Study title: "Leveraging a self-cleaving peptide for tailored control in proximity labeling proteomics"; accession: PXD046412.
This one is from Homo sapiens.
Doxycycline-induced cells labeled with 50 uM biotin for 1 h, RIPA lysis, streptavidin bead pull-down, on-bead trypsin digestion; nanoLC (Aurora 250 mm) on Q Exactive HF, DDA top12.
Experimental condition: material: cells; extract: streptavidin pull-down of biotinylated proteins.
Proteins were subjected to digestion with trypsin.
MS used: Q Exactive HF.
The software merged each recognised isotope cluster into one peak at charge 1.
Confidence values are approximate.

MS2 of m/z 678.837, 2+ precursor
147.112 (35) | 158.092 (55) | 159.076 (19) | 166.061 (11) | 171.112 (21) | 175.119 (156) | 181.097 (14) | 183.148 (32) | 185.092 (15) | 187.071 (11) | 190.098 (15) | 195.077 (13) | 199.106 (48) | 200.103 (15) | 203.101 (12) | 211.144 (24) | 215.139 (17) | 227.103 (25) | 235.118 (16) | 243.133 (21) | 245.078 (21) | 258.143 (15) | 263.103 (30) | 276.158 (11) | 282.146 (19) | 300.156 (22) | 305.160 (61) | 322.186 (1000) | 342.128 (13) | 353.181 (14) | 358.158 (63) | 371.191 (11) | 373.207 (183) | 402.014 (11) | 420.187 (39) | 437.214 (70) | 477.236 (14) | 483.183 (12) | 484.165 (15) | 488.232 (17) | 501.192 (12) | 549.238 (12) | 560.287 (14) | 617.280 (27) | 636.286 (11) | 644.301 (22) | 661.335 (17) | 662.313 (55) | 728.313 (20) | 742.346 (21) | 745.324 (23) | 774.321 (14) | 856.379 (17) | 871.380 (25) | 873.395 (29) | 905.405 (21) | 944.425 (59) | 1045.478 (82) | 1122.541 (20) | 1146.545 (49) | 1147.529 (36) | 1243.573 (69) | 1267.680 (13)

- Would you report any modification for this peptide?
  No modifications to list.

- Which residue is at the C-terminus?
  K (lysine).

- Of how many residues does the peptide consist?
  The peptide is 12 residues long.

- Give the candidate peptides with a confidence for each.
  LPTTAQQEDPEK
Confidence: almost certain

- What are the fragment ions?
  y3 373.207, y9 1045.478, y11 1243.573, y8 944.425, y10 1146.545, y1 147.112, a2 183.148, y7 873.395, y5 617.280, b2 211.144, y6 745.324, int(PTT) 300.156, y6-17 728.313, int(PTT-18) 282.146, y4 488.232, y7-17 856.379, y2-18 258.143, int(EDP) 342.128, int(QQED) 501.192, y2 276.158, int(PTTA) 371.191

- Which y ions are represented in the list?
  y1, y2, y3, y4, y5, y6, y7, y8, y9, y10 and y11.

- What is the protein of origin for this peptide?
  FLYWCH-type zinc finger-containing protein 1 (FLYWCH1, Q4VC44), residues 674 to 685.

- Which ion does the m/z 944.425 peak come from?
  m/z 944.425 represents y8, namely the last 8 residues (AQQEDPEK), charge 1+.